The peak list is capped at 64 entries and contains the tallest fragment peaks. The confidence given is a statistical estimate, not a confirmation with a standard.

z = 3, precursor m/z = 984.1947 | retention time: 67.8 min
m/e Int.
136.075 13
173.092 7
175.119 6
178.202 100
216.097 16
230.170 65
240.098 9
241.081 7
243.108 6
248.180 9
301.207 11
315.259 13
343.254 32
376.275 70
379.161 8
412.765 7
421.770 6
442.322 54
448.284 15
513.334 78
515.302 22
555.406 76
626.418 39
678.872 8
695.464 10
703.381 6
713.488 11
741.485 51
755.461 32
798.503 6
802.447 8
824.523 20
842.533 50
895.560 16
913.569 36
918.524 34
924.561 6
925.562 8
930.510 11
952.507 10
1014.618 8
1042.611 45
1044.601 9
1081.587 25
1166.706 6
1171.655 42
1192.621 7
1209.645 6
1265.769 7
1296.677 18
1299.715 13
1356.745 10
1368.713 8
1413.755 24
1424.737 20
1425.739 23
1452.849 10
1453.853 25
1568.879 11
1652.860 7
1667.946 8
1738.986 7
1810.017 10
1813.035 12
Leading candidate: [TMT6plex]-LVLWTAEEQGGIGASQYYELHK[TMT6plex] (near certain, 99%)
Modified residues: a TMT 6/10/11-plex tag on the N-terminus and a TMT 6/10/11-plex tag on K22
Molecular formula: C130[13C]8H210N30[15N]2O39
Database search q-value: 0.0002
From protein: Carboxypeptidase Q (Cpq, Q9WVJ3)
Protein positions: 328-349
Protein's organism: Mus musculus
Precursor neutral mass: 2949.562 Da
Order not fixed by the main ion series: G13-A14
Fragment ions: 136.075 (Imm-Y), 173.092 (int TA), 216.097 (int SQ), 230.170 (cleaved tag), 243.108 (int QGG), 315.259 (a1), 343.254 (b1), 376.275 (y1), 379.161 (int SQY), 442.322 (b2), 513.334 (y2), 555.406 (b3), 626.418 (y3), 713.488 (a4), 741.485 (b4), 755.461 (y4), 824.523 (b5-H2O), 842.533 (b5), 895.560 (b6-H2O), 913.569 (b6), 918.524 (y5), 1014.618 (a7), 1042.611 (b7), 1081.587 (y6), 1171.655 (b8), 1192.621 (y7-NH3), 1209.645 (y7), 1296.677 (y8), 1299.715 (b9), 1356.745 (b10), 1413.755 (b11), 1424.737 (y10), 1425.739 (y10 iso1)

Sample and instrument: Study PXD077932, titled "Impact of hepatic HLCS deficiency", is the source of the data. The sample analysed here came from Mus musculus. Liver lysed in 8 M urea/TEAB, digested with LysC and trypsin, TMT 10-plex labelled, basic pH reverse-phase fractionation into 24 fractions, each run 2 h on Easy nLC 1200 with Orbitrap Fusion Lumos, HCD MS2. Sample details: run type: fraction series; material: liver; genotype: Hlcs floxed; time: 24 h fasted; tmt mix: eGFP-injected control and iCre-injected Hlcs liver knockout; fraction: 10. Protease: trypsin. Instrument: Orbitrap Fusion Lumos, HCD.